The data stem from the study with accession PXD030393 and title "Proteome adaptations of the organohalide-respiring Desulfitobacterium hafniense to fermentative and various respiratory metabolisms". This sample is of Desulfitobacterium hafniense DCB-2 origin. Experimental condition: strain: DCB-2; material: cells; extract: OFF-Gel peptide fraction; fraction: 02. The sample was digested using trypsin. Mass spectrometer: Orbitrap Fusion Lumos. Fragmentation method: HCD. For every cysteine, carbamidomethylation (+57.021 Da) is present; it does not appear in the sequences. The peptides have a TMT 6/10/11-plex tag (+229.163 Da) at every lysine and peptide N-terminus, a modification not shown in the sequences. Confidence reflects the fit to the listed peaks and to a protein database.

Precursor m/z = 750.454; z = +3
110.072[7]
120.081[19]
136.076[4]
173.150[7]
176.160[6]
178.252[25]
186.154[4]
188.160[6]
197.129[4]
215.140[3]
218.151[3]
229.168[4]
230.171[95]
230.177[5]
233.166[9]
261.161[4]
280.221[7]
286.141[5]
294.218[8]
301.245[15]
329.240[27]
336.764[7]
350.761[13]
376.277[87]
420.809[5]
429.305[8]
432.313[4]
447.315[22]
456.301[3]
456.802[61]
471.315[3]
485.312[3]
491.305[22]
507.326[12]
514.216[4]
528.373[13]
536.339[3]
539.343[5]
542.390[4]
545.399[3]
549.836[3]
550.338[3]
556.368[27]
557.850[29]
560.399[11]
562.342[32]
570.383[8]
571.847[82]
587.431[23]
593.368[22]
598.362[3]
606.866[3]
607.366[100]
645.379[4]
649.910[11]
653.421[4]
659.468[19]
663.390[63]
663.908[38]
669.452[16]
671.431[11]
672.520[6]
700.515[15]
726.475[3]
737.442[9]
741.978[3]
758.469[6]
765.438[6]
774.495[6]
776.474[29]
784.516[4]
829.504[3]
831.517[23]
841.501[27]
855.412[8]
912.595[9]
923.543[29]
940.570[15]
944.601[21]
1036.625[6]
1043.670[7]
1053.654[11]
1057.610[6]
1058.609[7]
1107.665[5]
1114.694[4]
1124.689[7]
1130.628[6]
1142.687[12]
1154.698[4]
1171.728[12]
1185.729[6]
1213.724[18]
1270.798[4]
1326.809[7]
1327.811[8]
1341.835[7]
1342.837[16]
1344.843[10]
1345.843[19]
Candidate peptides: {"KIPDTEAIFITADK": "99%"}
PTMs: only the fixed ones
Calculated monoisotopic mass: 2248.3287 Da
Bond coverage: 12 of 13
Protein match: FAD:protein FMN transferase (Dhaf_1504, B8FP31)
Species: Desulfitobacterium hafniense
Measured neutral mass: 2248.340 Da
Order taken from the database: P3-D4
Annotation: 376.28 = y1 | 491.31 = y2 | 562.34 = y3 | 663.39 = y4 | 776.47 = y5 | 923.54 = y6 | 1036.63 = y7 | 1107.67 = y8 | 587.43 = b1 | 294.22 = b1²⁺ | 700.52 = b2 | 350.76 = b2²⁺ | 912.60 = b4 | 456.80 = b4²⁺ | 507.33 = b5²⁺ | 1142.69 = b6 | 571.85 = b6²⁺ | 1213.72 = b7 | 607.37 = b7²⁺ | 1326.81 = b8 | 663.91 = b8²⁺ | 737.44 = b9²⁺ | 645.38 = y4-H2O | 758.47 = y5-H2O | 598.36 = b7-H2O²⁺ | 672.52 = a2 | 1114.69 = a6 | 1185.73 = a7 | 197.13 = IT-H2O internal | 215.14 = IT internal | 233.17 = IF-CO internal | 261.16 = IF internal | 514.22 = PDTEA internal | 120.08 = immonium F | 230.17 = cleaved tag | 1327.81 = b8 13C